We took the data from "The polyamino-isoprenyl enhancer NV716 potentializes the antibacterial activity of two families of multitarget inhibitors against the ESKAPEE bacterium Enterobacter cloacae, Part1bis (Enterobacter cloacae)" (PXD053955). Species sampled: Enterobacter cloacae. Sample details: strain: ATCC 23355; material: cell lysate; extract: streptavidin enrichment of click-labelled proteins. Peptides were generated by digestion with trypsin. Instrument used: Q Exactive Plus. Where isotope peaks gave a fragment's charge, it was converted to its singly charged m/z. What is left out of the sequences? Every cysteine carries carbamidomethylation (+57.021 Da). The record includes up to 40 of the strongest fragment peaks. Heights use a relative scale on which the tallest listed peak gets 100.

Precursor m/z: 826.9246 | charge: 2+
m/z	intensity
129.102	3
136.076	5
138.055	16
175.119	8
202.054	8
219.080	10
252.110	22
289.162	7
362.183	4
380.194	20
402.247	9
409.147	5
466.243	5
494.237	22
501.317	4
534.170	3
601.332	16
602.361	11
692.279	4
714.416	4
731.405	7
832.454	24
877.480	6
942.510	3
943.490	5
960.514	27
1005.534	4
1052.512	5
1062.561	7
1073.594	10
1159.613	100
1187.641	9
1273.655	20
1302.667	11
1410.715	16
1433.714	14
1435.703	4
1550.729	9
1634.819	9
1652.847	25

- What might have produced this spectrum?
  LEHNPGQYIPESLR
Assignment confidence: 99%

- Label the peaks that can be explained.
  175.119 -> y1 | 601.332 -> y5 | 714.416 -> y6 | 877.480 -> y7 | 1005.534 -> y8 | 1062.561 -> y9 | 1159.613 -> y10 | 1273.655 -> y11 | 1410.715 -> y12 | 380.194 -> b3 | 494.237 -> b4 | 1052.512 -> b9 | 362.183 -> b3-18 | 466.243 -> a4 | 1652.847 -> prec | 252.110 -> internal HN | 136.076 -> Imm-Y

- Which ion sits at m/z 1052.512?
  The peak at m/z 1052.512 is the ion b9, which here means the first 9 residues (LEHNPGQYI), charge 1+.